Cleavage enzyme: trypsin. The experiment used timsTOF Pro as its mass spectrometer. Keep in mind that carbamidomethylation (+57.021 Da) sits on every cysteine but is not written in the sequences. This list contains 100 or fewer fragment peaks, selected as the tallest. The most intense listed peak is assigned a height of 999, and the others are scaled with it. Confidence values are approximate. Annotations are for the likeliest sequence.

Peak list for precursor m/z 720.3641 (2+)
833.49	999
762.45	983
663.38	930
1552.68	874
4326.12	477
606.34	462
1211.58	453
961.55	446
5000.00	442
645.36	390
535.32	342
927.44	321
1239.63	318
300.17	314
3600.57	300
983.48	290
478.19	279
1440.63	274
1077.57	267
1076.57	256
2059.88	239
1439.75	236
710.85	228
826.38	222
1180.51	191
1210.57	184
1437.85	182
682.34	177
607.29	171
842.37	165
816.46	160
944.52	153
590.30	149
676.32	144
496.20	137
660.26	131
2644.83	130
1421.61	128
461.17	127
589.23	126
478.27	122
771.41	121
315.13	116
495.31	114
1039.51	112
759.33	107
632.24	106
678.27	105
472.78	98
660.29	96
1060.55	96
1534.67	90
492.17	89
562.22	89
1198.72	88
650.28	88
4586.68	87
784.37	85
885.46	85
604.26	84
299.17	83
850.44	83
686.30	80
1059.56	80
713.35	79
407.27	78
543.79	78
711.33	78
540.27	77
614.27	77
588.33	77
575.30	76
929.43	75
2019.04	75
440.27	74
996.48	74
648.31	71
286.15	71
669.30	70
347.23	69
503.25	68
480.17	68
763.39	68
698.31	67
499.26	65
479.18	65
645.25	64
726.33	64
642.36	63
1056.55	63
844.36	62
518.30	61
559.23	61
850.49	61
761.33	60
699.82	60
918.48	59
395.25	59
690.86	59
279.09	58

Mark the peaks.
int(QAV) 299.17
int(DQA) 315.13
y3 407.27
b4-H2O 461.17
int(AYDQ) 478.19
b4 479.18
y4-NH3 518.30
y4 535.32
b5-H2O 589.23
a6 650.28
b6-H2O 660.26
y5 663.38
b6 678.27
b7-H2O 759.33
y6 762.45
y7-NH3 816.46
y7 833.49
y8-NH3 944.52
y8 961.55
y9 1076.57
y9 iso1 1077.57
y10 1239.63

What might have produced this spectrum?
- EAYDQAVQQFLK, probability 99%

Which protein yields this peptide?
Trafficking protein particle complex subunit 8 (XAT740_LOCUS46361, A0A816A153, Adineta ricciae), residues 519 to 530 (other genes whose proteins hold it: 14).

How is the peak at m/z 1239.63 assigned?
Assignment for m/z 1239.63: y10, i.e. the last 10 residues (YDQAVQQFLK), charge 1+.

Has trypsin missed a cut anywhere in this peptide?
No missed sites.

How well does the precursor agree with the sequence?
m/z calculated: 720.3619. Resulting error: +3.1 ppm.